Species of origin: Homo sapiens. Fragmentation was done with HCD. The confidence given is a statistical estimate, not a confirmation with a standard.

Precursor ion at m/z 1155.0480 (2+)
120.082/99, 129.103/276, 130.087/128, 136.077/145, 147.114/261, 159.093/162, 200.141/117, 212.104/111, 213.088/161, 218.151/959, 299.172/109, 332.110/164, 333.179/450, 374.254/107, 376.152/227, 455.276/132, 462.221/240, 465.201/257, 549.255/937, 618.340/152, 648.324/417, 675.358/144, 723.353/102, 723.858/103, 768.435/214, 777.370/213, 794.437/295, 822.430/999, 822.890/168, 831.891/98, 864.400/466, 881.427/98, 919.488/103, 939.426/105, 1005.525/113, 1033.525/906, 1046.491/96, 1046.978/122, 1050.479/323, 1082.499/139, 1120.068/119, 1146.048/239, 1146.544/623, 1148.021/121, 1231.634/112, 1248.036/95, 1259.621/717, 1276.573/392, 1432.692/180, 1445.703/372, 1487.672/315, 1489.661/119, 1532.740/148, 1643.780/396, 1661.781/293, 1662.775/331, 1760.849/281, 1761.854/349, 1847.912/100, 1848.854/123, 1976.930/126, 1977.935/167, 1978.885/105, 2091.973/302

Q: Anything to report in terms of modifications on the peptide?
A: Modifications to report: none.

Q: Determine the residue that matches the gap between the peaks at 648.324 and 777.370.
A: A difference of 129.046 is observed; it matches glutamate (E), residue mass 129.043.

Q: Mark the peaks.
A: 147.114 [y(1)] | 218.151 [y(2)] | 333.179 [y(3)] | 462.221 [y(4)] | 549.255 [y(5)] | 648.324 [y(6)] | 777.370 [y(7)] | 864.400 [y(8)] | 1050.479 [y(9)] | 1276.573 [y(11)] | 1487.672 [y(13)] | 455.276 [b(4)] | 618.340 [b(5)] | 675.358 [b(6)] | 822.430 [b(7)] | 919.488 [b(8)] | 1033.525 [b(9)] | 1259.621 [b(11)] | 1445.703 [b(12)] | 723.353 [b(12)++] | 1532.740 [b(13)] | 1661.781 [b(14)] | 1760.849 [b(15)] | 1976.930 [b(17)] | 129.103 [y(1)-H2O] | 130.087 [y(1)-NH3] | 200.141 [y(2)-H2O] | 1643.780 [b(14)-H2O] | 794.437 [a(7)] | 1231.634 [a(11)] | 1146.048 [precursor-H2O++] | 1146.544 [precursor-NH3++] | 212.104 [int PN] | 299.172 [int LGQ] | 332.110 [int SED] | 120.082 [Imm-F] | 136.077 [Imm-Y] | 159.093 [Imm-W] | 723.858 [b(12)++ isotope] | 1662.775 [b(14) isotope] | 1761.854 [b(15) isotope] | 1977.935 [b(17) isotope]

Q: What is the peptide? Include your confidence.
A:
- RLGQYGFPNPEWSEVSEDAK (near certain)

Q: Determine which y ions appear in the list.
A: y1, y2, y3, y4, y5, y6, y7, y8, y9, y11 and y13.

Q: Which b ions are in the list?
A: b4, b5, b6, b7, b8, b9, b11, b12, b13, b14, b15 and b17.

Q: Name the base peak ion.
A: Ion b(7) is the peak at m/z 822.430: the first 7 residues (RLGQYGF), charge 1+.